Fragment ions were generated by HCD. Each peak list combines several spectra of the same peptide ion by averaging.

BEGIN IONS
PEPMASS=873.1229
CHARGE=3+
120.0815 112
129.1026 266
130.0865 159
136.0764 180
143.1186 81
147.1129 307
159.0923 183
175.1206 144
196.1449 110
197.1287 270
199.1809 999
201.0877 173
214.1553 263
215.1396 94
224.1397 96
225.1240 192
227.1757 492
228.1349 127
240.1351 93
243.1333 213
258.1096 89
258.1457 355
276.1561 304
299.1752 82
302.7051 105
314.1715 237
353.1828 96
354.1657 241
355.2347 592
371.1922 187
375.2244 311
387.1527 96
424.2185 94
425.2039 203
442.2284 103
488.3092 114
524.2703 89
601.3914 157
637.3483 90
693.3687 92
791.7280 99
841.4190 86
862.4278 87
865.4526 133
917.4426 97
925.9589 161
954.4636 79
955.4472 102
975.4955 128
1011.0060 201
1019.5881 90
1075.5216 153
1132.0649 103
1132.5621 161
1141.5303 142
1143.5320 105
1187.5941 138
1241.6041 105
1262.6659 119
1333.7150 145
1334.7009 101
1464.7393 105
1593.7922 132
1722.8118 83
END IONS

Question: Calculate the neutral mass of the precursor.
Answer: Taking the proton mass 1.00728 off the m/z and then multiplying by 3 gives 2616.347 Da.

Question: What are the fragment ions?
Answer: y1 (147.1129), y2 (276.1561), y3 (375.2244), y4 (488.3092), y5 (601.3914), y8 (1019.5881), y10 (1262.6659), y11 (1333.7150), y12 (1464.7393), y13 (1593.7922), y15(2+) (925.9589), y16(2+) (975.4955), y17(2+) (1011.0060), y18(2+) (1075.5216), y19(2+) (1132.0649), b2 (227.1757), b3 (355.2347), y1-H2O (129.1026), y1-NH3 (130.0865), y2-H2O (258.1457), y15-NH3(2+) (917.4426), y20-NH3(2+) (1187.5941), a2 (199.1809), EA internal (201.0877), LE-CO internal (215.1396), LE-H2O internal (225.1240), VQ internal (228.1349), LE internal (243.1333), QE internal (258.1096), AVQ internal (299.1752), LEA internal (314.1715), QLE-H2O internal (353.1828), QLE internal (371.1922), QEE internal (387.1527), QLEA internal (442.2284), imm F (120.0815), y19(2+) isotope (1132.5621), y11 isotope (1334.7009)

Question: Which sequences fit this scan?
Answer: IIQLEAVQEEMANEFRDLLVEK, probability 0.99

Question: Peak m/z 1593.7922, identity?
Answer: m/z: 1593.7922 | Ion: y13 | Description: the last 13 residues (EMANEFRDLLVEK), charge 1+

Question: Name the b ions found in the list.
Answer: b2 and b3.

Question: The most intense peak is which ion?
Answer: Peak at m/z 199.1809, assigned a2: the first 2 residues (II), charge 1+, minus CO.